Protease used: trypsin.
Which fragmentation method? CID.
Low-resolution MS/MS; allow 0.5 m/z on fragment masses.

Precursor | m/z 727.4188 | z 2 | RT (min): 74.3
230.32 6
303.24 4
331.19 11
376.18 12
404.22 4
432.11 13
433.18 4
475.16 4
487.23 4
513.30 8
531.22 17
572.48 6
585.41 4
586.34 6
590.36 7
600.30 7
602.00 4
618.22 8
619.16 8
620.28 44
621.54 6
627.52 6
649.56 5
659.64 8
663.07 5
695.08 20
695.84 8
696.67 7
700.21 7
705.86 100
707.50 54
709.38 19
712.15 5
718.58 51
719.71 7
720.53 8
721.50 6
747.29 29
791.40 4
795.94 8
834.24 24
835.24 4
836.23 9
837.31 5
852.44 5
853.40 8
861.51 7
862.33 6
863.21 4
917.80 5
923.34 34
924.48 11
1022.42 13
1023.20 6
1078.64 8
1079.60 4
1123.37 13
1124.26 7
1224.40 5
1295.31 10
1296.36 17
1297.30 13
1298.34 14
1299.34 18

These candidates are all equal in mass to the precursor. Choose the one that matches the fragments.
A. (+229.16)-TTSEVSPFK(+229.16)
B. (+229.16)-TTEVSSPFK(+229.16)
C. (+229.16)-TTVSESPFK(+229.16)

C, that is, (+229.16)-TTVSESPFK(+229.16). Compare the matched b and y ions: 11 for A, 10 for B and 14 for C.

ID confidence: 0.99
Peak labels: 303.24 is a1; 331.19 is b1; 376.18 is y1; 404.22 is a2; 432.11 is b2; 433.18 is b2 iso1; 513.30 is b3-H2O; 531.22 is b3; 590.36 is a4; 600.30 is b4-H2O; 618.22 is b4; 620.28 is y3; 707.50 is y4; 718.58 is parent-H2O 2+; 747.29 is b5; 834.24 is b6; 835.24 is b6 iso1; 836.23 is y5; 837.31 is y5 iso1; 923.34 is y6; 924.48 is y6 iso1; 1022.42 is y7; 1078.64 is b8; 1079.60 is b8 iso1; 1123.37 is y8; 1124.26 is y8 iso1